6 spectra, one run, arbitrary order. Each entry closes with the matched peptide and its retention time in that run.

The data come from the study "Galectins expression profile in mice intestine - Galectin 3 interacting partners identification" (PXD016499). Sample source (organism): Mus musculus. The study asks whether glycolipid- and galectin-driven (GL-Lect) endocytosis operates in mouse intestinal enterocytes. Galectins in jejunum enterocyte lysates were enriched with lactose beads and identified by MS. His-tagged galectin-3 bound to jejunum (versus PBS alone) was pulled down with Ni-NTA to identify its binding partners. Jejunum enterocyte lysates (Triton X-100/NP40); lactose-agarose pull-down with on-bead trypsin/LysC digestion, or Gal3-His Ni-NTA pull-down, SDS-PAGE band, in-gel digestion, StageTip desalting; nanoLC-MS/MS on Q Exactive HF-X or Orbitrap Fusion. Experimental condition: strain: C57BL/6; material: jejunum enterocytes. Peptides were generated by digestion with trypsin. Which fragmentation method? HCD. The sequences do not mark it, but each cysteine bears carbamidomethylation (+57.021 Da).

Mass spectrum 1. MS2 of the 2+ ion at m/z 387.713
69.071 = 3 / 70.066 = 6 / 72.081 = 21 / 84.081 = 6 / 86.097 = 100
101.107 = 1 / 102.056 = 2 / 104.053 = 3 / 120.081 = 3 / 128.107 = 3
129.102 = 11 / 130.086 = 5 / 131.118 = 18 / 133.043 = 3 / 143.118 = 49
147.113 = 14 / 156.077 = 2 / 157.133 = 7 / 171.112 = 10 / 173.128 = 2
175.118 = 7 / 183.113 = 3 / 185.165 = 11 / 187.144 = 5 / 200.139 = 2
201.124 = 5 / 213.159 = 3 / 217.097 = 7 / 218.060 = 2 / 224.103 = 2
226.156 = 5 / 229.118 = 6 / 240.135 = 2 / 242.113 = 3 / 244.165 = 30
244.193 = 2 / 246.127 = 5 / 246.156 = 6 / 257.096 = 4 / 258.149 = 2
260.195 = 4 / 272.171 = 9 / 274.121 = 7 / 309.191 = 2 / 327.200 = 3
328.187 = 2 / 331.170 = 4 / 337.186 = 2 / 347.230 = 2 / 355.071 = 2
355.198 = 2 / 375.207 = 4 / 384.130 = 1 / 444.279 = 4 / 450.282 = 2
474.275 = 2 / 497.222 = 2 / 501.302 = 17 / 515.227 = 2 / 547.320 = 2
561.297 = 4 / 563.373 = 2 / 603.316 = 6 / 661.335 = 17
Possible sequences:
1) ICGPSLK (almost certain, 99%)
Assignments: y1 = 147.113 | y2 = 260.195 | y3 = 347.230 | y4 = 444.279 | y5 = 501.302 | y6 = 661.335 | y6 2+ = 331.170 | b2 = 274.121 | b5 = 515.227 | y1-H2O = 129.102 | y1-NH3 = 130.086 | b5-H2O = 497.222 | a2 = 246.127 | internal GPS-H2O = 224.103 | internal GPS = 242.113 | internal GPSL = 355.198 | imm. P = 70.066 | imm. K-NH3 = 84.081 | imm. L/I = 86.097 | imm. K = 101.107 | imm. C(cam) = 133.043
tR = 30.5 min

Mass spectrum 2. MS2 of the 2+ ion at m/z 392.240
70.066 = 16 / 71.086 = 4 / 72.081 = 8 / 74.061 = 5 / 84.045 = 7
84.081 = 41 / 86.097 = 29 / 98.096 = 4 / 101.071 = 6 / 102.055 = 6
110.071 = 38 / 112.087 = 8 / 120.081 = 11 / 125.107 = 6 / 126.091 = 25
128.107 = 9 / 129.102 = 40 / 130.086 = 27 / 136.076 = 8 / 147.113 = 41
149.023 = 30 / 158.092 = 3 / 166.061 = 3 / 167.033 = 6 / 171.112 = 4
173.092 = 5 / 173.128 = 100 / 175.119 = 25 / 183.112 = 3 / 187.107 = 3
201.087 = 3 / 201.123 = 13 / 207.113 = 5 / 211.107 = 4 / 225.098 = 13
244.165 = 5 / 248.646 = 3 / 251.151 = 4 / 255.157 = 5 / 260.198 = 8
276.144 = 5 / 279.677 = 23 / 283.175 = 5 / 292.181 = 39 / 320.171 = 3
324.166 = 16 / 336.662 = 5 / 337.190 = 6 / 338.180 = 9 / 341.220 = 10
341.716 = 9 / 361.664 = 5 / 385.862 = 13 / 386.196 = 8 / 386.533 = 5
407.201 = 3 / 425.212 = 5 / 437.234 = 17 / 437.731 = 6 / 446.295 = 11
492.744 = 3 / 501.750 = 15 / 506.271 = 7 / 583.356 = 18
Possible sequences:
1) TVHSVIK (almost certain, 99%)
Assignments: y1 = 147.113 | y2 = 260.198 | y4 = 446.295 | y5 = 583.356 | y5 2+ = 292.181 | y6 2+ = 341.716 | b2 = 201.123 | b3 = 338.180 | b4 = 425.212 | y1-H2O = 129.102 | y1-NH3 = 130.086 | y5-H2O 2+ = 283.175 | b2-H2O = 183.112 | b3-H2O = 320.171 | b4-H2O = 407.201 | b5-H2O = 506.271 | a1 = 74.061 | a2 = 173.128 | internal SV = 187.107 | internal HS = 225.098 | internal VHS = 324.166 | imm. V = 72.081 | imm. K-NH3 = 84.081 | imm. L/I = 86.097 | imm. H = 110.071
tR = 19.4 min

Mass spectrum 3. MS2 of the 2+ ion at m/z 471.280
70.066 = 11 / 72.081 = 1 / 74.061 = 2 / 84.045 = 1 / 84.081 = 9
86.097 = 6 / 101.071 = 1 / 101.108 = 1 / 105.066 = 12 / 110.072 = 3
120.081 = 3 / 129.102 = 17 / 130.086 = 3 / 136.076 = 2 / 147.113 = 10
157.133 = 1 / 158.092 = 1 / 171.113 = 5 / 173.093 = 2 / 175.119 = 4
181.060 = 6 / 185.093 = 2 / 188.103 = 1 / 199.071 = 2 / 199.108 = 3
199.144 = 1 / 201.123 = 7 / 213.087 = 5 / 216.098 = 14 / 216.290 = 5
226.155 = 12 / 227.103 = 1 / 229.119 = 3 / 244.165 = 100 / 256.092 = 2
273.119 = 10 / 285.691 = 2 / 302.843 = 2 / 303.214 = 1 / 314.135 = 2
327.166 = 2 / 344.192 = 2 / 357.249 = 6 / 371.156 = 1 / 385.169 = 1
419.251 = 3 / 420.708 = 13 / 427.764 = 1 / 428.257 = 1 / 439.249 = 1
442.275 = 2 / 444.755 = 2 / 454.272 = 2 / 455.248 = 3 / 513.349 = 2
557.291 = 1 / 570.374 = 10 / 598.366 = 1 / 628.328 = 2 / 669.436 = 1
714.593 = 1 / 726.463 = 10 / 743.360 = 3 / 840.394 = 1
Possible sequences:
1) SQGVGPIRK (almost certain, 99%)
Assignments: y1 = 147.113 | y2 = 303.214 | y4 = 513.349 | y5 = 570.374 | y5 2+ = 285.691 | y6 = 669.436 | y7 = 726.463 | y8 2+ = 427.764 | b2 = 216.098 | b3 = 273.119 | y1-H2O = 129.102 | y1-NH3 = 130.086 | y8-NH3 2+ = 419.251 | b2-NH3 = 199.071 | b3-NH3 = 256.092 | a2 = 188.103 | imm. P = 70.066 | imm. V = 72.081 | imm. Q-NH3 = 84.045 | imm. K-NH3 = 84.081 | imm. L/I = 86.097 | imm. Q = 101.071 | imm. K = 101.108
tR = 21.0 min

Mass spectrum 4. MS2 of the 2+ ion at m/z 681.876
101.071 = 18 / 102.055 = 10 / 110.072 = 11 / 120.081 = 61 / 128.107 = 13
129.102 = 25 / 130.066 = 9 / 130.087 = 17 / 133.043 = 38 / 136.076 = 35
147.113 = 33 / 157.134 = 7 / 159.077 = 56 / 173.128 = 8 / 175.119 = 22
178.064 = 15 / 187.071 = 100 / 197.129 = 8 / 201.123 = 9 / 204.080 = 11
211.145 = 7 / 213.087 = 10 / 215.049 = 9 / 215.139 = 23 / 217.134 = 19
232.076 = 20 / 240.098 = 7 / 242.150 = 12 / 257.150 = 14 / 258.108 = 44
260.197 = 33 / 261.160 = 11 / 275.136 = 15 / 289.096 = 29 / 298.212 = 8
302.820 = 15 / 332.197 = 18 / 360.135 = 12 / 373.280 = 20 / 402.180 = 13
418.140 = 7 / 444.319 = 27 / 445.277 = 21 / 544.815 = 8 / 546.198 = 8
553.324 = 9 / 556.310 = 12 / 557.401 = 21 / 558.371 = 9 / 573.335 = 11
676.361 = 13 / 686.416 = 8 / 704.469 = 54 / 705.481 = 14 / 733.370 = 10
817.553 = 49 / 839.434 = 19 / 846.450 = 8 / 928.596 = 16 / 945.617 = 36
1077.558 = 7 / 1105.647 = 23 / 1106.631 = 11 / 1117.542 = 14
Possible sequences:
1) DAACQIFLAILK (almost certain, 99%)
Assignments: y1 = 147.113 | y2 = 260.197 | y3 = 373.280 | y4 = 444.319 | y5 = 557.401 | y6 = 704.469 | y7 = 817.553 | y8 = 945.617 | y9 = 1105.647 | y9 2+ = 553.324 | b2 = 187.071 | b3 = 258.108 | b4 = 418.140 | b5 = 546.198 | y1-H2O = 129.102 | y1-NH3 = 130.087 | y8-NH3 = 928.596 | y9-NH3 2+ = 544.815 | b3-H2O = 240.098 | a2 = 159.077 | internal AC-CO = 204.080 | internal AC = 232.076 | internal QI = 242.150 | internal IF = 261.160 | internal CQ = 289.096 | internal LAI = 298.212 | internal FLA = 332.197 | internal ACQ = 360.135 | internal CQI = 402.180 | imm. Q = 101.071 | imm. F = 120.081 | imm. C(cam) = 133.043
tR = 99.3 min

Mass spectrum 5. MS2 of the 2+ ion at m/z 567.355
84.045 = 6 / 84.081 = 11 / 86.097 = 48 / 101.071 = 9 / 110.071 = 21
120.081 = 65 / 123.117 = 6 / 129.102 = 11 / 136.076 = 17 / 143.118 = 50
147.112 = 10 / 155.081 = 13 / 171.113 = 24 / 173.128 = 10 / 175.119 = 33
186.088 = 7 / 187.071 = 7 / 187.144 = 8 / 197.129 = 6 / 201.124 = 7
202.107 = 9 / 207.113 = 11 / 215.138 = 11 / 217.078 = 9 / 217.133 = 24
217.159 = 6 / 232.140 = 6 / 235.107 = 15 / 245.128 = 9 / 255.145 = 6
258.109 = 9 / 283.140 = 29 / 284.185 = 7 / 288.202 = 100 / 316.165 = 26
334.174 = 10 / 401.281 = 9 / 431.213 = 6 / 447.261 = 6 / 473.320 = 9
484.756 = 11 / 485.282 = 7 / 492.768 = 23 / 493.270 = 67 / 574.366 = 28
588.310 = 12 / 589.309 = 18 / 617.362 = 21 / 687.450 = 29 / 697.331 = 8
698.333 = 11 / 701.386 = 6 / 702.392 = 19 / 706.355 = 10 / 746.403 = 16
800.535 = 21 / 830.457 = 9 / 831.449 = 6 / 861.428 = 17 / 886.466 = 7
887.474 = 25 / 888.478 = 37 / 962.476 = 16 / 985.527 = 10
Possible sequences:
1) FSVLITGLRK (almost certain, 99%)
Assignments: y1 = 147.112 | y4 = 473.320 | y5 = 574.366 | y6 = 687.450 | y7 = 800.535 | b2 = 235.107 | b3 = 334.174 | b4 = 447.261 | y1-H2O = 129.102 | b3-H2O = 316.165 | a2 = 207.113 | imm. K-NH3 = 84.081 | imm. L/I = 86.097 | imm. F = 120.081
tR = 54.2 min

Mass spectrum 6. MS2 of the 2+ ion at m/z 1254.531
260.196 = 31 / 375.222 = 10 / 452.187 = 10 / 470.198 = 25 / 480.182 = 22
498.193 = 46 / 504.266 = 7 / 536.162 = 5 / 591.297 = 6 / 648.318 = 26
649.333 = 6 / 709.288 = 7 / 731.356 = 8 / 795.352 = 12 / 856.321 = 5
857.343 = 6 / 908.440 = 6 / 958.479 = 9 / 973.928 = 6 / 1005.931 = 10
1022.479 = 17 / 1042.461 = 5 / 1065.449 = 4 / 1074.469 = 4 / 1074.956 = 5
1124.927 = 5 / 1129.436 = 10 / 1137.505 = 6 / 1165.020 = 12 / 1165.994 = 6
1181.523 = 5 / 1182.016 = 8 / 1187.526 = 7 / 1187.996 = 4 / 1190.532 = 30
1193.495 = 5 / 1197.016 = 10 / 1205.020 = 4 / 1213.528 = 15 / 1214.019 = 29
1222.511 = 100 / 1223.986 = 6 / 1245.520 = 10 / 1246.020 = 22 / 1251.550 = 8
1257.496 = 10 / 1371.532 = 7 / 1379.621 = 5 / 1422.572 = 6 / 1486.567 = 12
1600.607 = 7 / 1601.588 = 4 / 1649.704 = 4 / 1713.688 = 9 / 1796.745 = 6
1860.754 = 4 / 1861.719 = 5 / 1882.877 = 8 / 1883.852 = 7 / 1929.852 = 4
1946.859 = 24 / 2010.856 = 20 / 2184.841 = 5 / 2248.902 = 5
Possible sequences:
1) DGTSHPNM[Oxidation]CLQNDNLM[Oxidation]GSEDLK (almost certain, 99%)
Assignments: y2 = 260.196 | y3 = 375.222 | y4 = 504.266 | y5 = 591.297 | y6 = 648.318 | y7 = 795.352 | y8 = 908.440 | y9 = 1022.479 | y10 = 1137.505 | y11 = 1251.550 | y17 = 2010.856 | y17 2+ = 1005.931 | y18 2+ = 1074.469 | y21 2+ = 1197.016 | b5 = 498.193 | b7 = 709.288 | b8 = 856.321 | b10 = 1129.436 | b11 = 1257.496 | b12 = 1371.532 | b13 = 1486.567 | b14 = 1600.607 | b15 = 1713.688 | b15 2+ = 857.343 | b20 2+ = 1124.927 | y7-CH4SO = 731.356 | y9-CH4SO = 958.479 | y17-CH4SO = 1946.859 | y17-CH4SO 2+ = 973.928 | y18-CH4SO 2+ = 1042.461 | y18-H2O 2+ = 1065.449 | y21-H2O 2+ = 1187.996 | b5-H2O = 480.182 | b11-CH4SO = 1193.495 | b13-CH4SO = 1422.572 | b20-CH4SO = 2184.841 | a5 = 470.198 | parent-H2O 2+ = 1245.520 | parent-NH3 2+ = 1246.020
tR = 42.4 min